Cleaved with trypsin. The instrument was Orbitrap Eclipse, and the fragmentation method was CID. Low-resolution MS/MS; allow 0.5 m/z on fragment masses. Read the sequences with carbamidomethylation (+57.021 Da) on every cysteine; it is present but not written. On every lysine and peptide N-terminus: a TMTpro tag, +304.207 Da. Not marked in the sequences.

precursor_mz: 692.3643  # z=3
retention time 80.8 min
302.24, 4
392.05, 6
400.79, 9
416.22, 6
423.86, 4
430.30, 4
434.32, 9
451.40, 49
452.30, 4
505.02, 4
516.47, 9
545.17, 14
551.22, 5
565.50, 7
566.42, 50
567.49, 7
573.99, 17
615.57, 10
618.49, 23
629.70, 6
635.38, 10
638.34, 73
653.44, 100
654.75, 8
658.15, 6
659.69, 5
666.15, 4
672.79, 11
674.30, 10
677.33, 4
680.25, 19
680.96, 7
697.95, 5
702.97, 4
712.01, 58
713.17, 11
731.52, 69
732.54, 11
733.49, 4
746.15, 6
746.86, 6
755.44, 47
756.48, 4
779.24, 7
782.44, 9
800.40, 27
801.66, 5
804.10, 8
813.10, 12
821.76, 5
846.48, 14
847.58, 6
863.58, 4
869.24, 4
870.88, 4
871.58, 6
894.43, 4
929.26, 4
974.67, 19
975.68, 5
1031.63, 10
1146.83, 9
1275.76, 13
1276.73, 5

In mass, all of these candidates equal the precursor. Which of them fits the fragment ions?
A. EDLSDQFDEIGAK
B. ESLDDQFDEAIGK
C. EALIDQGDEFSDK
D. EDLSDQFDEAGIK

Choose C, EALIDQGDEFSDK. The counts of b and y ions that match are 3 for A, 3 for B, 19 for C and 3 for D.

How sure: near certain, 99%
Peak annotations:
451.40,y1+
566.42,y2+
653.44,y3+
800.40,y4+
400.79,y4++
615.57,y8++
672.79,y9++
434.32,b1+
618.49,b3+
731.52,b4+
846.48,b5+
974.67,b6+
1031.63,b7+
516.47,b7++
573.99,b8++
1275.76,b9+
638.34,b9++
712.01,b10++
755.44,b11++
813.10,b12++
635.38,y3-H2O+
782.44,y4-H2O+
702.97,b10-H2O++
804.10,b12-H2O++
452.30,y1+ isotope
567.49,y2+ isotope
732.54,b4+ isotope
847.58,b5+ isotope
975.68,b6+ isotope
1276.73,b9+ isotope